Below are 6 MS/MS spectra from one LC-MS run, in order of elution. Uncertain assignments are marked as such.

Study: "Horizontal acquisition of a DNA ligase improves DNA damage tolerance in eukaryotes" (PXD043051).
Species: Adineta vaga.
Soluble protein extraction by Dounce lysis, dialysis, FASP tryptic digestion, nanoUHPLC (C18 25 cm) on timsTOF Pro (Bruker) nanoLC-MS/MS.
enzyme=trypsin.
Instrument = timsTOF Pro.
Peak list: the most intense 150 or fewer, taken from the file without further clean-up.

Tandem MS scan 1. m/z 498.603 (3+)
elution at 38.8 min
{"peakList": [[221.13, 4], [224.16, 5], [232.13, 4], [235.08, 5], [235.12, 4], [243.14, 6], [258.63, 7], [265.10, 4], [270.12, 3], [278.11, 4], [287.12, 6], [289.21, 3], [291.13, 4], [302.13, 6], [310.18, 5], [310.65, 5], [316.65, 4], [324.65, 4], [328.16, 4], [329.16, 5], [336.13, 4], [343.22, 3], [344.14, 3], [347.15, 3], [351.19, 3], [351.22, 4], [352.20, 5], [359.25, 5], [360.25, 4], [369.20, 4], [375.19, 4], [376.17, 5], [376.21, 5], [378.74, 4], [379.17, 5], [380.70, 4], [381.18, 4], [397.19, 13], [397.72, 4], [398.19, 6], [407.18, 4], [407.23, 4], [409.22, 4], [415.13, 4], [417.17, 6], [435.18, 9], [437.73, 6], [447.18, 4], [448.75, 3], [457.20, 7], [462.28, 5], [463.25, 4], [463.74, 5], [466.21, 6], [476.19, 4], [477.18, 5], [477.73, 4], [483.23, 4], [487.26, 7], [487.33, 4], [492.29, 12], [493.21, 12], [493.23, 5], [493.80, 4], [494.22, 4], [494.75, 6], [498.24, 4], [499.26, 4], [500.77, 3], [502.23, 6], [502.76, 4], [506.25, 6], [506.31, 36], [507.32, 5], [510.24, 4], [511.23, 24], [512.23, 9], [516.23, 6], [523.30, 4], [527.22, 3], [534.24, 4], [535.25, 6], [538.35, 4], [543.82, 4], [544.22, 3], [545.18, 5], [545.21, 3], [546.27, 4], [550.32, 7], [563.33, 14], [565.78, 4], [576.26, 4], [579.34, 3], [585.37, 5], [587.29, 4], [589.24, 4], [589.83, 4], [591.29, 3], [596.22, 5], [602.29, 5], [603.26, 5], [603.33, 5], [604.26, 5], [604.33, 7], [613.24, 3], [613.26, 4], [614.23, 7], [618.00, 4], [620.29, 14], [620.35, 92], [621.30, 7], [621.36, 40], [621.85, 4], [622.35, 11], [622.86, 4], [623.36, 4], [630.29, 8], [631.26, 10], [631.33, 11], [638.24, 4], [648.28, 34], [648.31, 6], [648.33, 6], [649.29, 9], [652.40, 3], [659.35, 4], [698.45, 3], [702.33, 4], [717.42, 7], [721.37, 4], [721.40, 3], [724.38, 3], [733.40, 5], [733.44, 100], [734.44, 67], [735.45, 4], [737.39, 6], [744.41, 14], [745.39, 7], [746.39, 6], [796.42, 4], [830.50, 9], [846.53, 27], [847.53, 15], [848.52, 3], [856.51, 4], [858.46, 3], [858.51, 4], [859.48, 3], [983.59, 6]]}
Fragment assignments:
359.25: y3
506.31: y4
620.35: y5
733.44: y6
846.53: y7
983.59: y8
492.29: y8^2
621.85: y11^2
511.23: b5
648.28: b6
324.65: b6^2
381.18: b7^2
437.73: b8^2
494.75: b9^2
603.33: y5-NH3
235.08: b2-NH3
336.13: b3-NH3
493.21: b5-H2O
630.29: b6-H2O
631.26: b6-NH3
483.23: a5
620.29: a6
352.20: int(THI)
397.19: int(HTGT)
409.22: int(GTHI)
398.19: int(HTGT) iso1
494.22: b5-H2O iso1
507.32: y4 iso1
512.23: b5 iso1
621.30: a6 iso1
621.36: y5 iso1
649.29: b6 iso1
734.44: y6 iso1
735.45: y6 iso2
847.53: y7 iso1
848.52: y7 iso2
Likeliest peptide: NHTGTHILNFALR
Assignment confidence: secure, 99%
Also possible: none
Formula: C66H104N22O18; Monoisotopic mass: 1492.7899 Da

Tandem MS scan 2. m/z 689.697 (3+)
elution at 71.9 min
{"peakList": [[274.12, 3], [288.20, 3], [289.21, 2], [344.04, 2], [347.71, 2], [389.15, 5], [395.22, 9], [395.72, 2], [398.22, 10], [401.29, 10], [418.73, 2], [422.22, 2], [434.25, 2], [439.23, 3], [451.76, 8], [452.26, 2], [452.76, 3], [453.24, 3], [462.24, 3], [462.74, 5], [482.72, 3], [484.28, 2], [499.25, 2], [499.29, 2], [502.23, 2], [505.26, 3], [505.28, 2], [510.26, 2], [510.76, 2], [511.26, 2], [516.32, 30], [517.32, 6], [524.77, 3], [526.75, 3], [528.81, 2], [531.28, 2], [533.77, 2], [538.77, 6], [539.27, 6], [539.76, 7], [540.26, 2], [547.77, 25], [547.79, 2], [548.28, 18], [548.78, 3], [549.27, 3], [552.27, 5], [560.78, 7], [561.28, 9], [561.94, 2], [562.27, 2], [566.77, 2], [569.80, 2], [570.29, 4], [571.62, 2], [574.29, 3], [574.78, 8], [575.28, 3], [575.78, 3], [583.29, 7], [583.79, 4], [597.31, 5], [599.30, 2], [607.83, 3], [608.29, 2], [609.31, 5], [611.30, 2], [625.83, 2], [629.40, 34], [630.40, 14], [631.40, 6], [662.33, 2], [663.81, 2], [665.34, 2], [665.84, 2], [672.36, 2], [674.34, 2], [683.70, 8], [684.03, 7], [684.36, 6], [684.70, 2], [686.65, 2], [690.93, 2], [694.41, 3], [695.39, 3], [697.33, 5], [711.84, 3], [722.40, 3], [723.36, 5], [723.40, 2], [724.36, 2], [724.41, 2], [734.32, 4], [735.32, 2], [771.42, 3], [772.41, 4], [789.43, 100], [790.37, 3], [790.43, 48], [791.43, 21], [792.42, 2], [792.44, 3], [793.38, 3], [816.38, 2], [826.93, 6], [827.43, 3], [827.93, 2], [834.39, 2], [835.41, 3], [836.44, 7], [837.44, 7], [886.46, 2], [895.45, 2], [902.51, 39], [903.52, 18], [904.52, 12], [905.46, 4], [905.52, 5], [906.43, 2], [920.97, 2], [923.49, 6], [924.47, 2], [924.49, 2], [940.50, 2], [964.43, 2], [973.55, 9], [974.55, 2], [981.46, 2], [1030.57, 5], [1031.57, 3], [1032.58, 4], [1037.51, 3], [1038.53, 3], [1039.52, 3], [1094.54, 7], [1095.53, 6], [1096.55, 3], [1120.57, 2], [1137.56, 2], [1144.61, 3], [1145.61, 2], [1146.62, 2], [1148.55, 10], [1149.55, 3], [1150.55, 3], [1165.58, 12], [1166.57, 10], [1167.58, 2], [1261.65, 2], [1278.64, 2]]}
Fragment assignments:
288.20: y2
401.29: y3
516.32: y4
629.40: y5
789.43: y6
395.22: y6^2
902.51: y7
451.76: y7^2
973.55: y8
1030.57: y9
1144.61: y10
398.22: b3
609.31: b5
722.40: b6
836.44: b7
418.73: b7^2
923.49: b8
462.24: b8^2
1037.51: b9
1094.54: b10
547.77: b10^2
1165.58: b11
583.29: b11^2
1278.64: b12
499.29: y4-NH3
771.42: y6-H2O
772.41: y6-NH3
826.93: y15-NH3^2
895.45: y16-NH3^2
905.46: b8-H2O
453.24: b8-H2O^2
510.26: b9-H2O^2
538.77: b10-H2O^2
1148.55: b11-NH3
574.29: b11-H2O^2
574.78: b11-NH3^2
1261.65: b12-NH3
694.41: a6
683.70: prec-H2O^3
274.12: int(IC(cam))
389.15: int(C(cam)LD)
439.23: int(PNIN)
502.23: int(IC(cam)LD)
395.72: y6^2 iso1
452.26: y7^2 iso1
510.76: b9-H2O^2 iso1
511.26: b9-H2O^2 iso2
517.32: y4 iso1
539.27: b10-H2O^2 iso1
548.28: b10^2 iso1
548.78: b10^2 iso2
575.28: b11-NH3^2 iso1
575.78: b11-NH3^2 iso2
583.79: b11^2 iso1
630.40: y5 iso1
684.03: prec-H2O^3 iso1
684.36: prec-H2O^3 iso2
684.70: prec-H2O^3 iso3
790.43: y6 iso1
791.43: y6 iso2
792.44: y6 iso3
827.43: y15-NH3^2 iso1
827.93: y15-NH3^2 iso2
903.52: y7 iso1
904.52: y7 iso2
905.52: y7 iso3
924.49: b8 iso1
974.55: y8 iso1
1031.57: y9 iso1
1145.61: y10 iso1
1146.62: y10 iso2
1149.55: b11-NH3 iso1
1150.55: b11-NH3 iso2
1166.57: b11 iso1
1167.58: b11 iso2
Likeliest peptide: IFHPNINSNGAIC(cam)LDILR
Assignment confidence: secure, 99%
Also possible: none
Formula: C91H147N27O26S; Monoisotopic mass: 2066.0731 Da

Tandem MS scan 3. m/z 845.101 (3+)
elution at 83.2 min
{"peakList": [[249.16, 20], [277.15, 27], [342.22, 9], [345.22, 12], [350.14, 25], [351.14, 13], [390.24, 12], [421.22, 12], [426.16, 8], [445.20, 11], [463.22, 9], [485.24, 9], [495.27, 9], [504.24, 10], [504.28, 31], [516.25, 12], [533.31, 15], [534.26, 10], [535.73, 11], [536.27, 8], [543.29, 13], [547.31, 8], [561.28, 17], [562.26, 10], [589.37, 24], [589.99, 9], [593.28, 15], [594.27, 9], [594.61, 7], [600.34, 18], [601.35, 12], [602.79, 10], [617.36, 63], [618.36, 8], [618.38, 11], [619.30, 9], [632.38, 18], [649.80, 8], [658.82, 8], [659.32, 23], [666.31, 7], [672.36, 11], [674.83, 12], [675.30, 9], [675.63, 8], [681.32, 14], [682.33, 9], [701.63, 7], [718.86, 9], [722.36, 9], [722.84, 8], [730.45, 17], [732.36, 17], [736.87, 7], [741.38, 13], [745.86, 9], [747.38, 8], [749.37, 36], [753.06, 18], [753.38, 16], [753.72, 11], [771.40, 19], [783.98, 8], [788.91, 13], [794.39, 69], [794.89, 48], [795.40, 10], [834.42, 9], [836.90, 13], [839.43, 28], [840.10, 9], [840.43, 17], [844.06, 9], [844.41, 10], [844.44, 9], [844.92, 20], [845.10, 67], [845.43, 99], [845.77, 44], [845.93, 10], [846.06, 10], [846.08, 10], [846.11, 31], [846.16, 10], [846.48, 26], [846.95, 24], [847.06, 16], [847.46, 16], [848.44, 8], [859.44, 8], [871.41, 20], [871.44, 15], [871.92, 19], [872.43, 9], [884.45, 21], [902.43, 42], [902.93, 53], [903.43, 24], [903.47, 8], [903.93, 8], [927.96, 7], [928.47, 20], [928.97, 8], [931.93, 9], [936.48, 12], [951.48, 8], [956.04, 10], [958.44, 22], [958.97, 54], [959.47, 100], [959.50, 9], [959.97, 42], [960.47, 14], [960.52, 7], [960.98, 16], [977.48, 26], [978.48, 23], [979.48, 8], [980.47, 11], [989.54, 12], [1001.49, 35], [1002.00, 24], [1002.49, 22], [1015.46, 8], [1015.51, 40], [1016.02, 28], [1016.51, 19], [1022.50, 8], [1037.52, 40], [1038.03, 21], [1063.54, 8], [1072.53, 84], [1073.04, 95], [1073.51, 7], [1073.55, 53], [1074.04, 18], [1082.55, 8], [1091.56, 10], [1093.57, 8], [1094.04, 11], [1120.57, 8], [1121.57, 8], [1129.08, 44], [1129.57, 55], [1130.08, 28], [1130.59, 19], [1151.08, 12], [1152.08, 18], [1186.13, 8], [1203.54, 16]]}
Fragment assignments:
345.22: y3
533.31: y5
632.38: y6
848.44: y8
1082.55: y10
745.86: y14^2
794.39: y15^2
902.43: y17^2
958.97: y18^2
1015.51: y19^2
1072.53: y20^2
1129.08: y21^2
277.15: b2
390.24: b3
504.28: b4
617.36: b5
730.45: b6
951.48: b17^2
736.87: y14-H2O^2
1063.54: y20-H2O^2
1120.57: y21-NH3^2
600.34: b5-NH3
834.42: b15-H2O^2
249.16: a2
589.37: a5
839.43: prec-NH3^3
845.10: prec^3
350.14: int(DFS)
351.14: int(DFS) iso1
601.35: b5-NH3 iso1
794.89: y15^2 iso1
845.43: prec^3 iso1
902.93: y17^2 iso1
903.43: y17^2 iso2
903.93: y17^2 iso3
959.47: y18^2 iso1
959.97: y18^2 iso2
960.47: y18^2 iso3
1016.02: y19^2 iso1
1016.51: y19^2 iso2
1073.04: y20^2 iso1
1073.55: y20^2 iso2
1129.57: y21^2 iso1
1130.08: y21^2 iso2
1130.59: y21^2 iso3
Likeliest peptide: YLINLIDTPGHVDFSSEVSTAVR
Assignment confidence: secure, 99%
Also possible: none
Formula: C113H177N29O37; Monoisotopic mass: 2532.2860 Da

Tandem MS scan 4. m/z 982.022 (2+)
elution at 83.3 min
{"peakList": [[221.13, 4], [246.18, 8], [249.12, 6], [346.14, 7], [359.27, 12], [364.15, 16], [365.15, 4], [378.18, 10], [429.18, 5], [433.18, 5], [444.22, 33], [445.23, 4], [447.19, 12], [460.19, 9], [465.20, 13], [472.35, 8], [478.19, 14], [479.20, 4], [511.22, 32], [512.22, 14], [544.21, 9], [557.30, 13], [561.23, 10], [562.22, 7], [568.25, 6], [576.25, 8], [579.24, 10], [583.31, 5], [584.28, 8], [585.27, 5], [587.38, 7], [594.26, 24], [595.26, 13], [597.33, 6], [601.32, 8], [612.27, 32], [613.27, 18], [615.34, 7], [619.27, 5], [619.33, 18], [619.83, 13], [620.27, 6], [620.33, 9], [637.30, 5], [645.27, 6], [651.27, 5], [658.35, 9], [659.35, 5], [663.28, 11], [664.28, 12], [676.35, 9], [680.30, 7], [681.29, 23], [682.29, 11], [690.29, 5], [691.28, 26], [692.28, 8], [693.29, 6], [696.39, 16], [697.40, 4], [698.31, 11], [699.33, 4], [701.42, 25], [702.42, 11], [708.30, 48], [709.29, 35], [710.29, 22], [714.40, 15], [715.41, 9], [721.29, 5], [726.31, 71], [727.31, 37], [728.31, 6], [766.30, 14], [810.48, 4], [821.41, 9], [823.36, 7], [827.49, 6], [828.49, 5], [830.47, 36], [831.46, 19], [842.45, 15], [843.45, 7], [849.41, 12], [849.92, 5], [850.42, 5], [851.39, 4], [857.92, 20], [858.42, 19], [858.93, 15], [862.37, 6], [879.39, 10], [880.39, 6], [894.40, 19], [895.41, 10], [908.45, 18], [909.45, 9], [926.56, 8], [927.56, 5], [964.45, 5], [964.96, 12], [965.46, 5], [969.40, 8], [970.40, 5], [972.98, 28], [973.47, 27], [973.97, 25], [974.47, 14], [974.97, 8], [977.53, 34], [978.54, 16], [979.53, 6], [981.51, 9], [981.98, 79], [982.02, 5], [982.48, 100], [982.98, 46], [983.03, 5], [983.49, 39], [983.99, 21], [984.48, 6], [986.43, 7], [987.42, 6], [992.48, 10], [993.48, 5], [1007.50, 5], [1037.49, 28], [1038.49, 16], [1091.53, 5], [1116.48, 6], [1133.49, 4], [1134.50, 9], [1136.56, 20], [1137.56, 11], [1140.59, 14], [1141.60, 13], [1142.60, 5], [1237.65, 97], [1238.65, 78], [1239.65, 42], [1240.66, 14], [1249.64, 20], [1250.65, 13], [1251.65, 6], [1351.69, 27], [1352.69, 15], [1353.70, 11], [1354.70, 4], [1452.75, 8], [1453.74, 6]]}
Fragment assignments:
444.22: y4
557.30: y5
658.35: y6
821.41: y7
908.45: y8
1037.49: y9
1136.56: y10
1249.64: y11
615.34: b6
714.40: b7
827.49: b8
926.56: b9
597.33: b6-H2O
696.39: b7-H2O
982.02: prec^2
445.23: y4 iso1
659.35: y6 iso1
697.40: b7-H2O iso1
715.41: b7 iso1
828.49: b8 iso1
909.45: y8 iso1
927.56: b9 iso1
1038.49: y9 iso1
1137.56: y10 iso1
1250.65: y11 iso1
1251.65: y11 iso2
Likeliest peptide: LALDTTVLVESYTLPDGR
Assignment confidence: secure, 99%
Also possible: none
Formula: C87H143N21O30; Monoisotopic mass: 1962.0310 Da

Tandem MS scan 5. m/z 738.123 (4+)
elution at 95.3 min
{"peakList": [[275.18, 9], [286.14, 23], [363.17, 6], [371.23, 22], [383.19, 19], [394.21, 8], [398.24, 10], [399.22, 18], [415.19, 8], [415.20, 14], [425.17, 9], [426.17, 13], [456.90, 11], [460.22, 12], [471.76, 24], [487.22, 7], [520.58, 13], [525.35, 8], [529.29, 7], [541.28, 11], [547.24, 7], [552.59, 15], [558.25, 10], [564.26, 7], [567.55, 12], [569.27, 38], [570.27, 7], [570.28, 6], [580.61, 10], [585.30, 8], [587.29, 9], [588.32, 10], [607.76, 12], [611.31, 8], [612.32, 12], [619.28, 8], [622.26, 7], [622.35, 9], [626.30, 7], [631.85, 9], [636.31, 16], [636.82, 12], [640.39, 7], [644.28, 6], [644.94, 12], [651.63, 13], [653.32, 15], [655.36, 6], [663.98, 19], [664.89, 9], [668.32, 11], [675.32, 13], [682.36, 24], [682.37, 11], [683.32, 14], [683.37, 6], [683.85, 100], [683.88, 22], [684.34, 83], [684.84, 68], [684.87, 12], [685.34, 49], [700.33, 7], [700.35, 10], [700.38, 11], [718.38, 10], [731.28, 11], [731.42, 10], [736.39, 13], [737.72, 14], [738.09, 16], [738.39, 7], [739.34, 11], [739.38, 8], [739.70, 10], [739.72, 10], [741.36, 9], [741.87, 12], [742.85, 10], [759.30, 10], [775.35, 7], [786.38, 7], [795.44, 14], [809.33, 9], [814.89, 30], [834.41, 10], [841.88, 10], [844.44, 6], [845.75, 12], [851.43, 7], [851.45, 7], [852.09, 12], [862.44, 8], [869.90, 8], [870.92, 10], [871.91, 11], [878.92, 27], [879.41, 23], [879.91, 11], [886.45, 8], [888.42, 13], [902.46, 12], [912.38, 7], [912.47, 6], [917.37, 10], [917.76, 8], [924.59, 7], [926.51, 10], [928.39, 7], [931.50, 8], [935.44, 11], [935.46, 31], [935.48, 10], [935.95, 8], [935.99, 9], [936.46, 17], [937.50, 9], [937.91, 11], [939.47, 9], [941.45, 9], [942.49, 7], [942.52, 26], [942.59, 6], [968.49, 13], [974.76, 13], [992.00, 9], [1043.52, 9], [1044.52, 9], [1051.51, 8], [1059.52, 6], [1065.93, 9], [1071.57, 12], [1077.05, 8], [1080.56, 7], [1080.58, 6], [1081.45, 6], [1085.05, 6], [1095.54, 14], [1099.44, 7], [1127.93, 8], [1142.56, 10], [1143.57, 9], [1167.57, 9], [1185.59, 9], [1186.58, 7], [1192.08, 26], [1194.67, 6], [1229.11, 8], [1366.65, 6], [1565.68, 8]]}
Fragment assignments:
588.32: y4
942.52: y7
471.76: y7^2
683.85: y11^2
741.36: y12^2
814.89: y13^2
878.92: y14^2
935.46: y15^2
992.00: y16^2
1142.56: y18^2
1192.08: y19^2
286.14: b3
399.22: b4
1080.58: b10
700.35: y5-NH3
383.19: int(PAVD)
425.17: int(DPPD)
569.27: int(PAVDW)
682.36: int(PAVDWI)
570.28: int(PAVDW) iso1
684.34: y11^2 iso1
684.84: y11^2 iso2
685.34: y11^2 iso3
741.87: y12^2 iso1
879.41: y14^2 iso1
879.91: y14^2 iso2
Likeliest peptide: GLDIPAVDWIIQFDPPDDPKEYIHR
Assignment confidence: secure, 99%
Also possible: none
Formula: C137H201N33O40; Monoisotopic mass: 2948.4709 Da

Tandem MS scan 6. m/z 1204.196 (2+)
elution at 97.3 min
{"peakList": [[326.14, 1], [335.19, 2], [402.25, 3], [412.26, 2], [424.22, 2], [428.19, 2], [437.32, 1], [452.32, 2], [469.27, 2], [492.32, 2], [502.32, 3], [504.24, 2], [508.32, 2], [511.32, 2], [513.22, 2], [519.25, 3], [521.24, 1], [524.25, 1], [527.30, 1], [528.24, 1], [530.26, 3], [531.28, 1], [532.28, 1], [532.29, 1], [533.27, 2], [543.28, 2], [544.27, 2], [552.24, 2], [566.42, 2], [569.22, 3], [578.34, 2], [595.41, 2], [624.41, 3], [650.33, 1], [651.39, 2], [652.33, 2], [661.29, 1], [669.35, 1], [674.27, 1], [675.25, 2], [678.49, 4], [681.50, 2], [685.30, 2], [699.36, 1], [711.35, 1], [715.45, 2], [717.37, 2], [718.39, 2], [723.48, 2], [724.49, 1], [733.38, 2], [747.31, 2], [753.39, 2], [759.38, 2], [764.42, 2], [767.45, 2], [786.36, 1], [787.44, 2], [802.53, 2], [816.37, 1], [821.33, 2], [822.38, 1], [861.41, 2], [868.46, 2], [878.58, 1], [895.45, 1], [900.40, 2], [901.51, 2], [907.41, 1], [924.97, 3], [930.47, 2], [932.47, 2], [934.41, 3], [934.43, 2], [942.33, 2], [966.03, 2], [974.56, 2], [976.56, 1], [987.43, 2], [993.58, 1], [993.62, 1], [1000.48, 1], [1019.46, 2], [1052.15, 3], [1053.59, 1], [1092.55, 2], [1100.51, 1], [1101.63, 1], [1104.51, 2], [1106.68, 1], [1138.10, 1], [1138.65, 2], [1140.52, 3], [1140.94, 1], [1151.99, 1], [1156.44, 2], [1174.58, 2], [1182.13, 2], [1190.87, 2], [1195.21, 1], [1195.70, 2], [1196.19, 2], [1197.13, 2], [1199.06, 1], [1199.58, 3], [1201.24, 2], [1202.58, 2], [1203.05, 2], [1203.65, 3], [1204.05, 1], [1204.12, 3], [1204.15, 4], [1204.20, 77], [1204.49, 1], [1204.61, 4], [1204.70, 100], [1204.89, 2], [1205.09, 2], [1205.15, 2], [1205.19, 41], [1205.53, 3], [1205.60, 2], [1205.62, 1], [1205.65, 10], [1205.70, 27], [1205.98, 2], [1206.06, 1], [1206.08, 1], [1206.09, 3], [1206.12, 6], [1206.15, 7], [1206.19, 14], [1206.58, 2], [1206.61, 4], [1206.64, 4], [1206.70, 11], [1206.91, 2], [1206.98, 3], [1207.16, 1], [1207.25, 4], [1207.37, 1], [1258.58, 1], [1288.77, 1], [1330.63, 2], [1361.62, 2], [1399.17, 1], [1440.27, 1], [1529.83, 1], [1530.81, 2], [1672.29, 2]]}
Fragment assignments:
402.25: y3
715.45: y6
1529.83: y14
452.32: b4
678.49: b6
878.58: b8
1106.68: b10
787.44: b15-H2O^2
1204.20: prec^2
1204.70: prec^2 iso1
Likeliest peptide: KPLLIIAEDIDGEALTTLVLNR
Assignment confidence: outside chance, 35%
Also possible: KPLLIIAEDIDGEALTTLVINR, outside chance, 35%; PKLLIIAEDIDGEALTTLVLNR, outside chance, 15%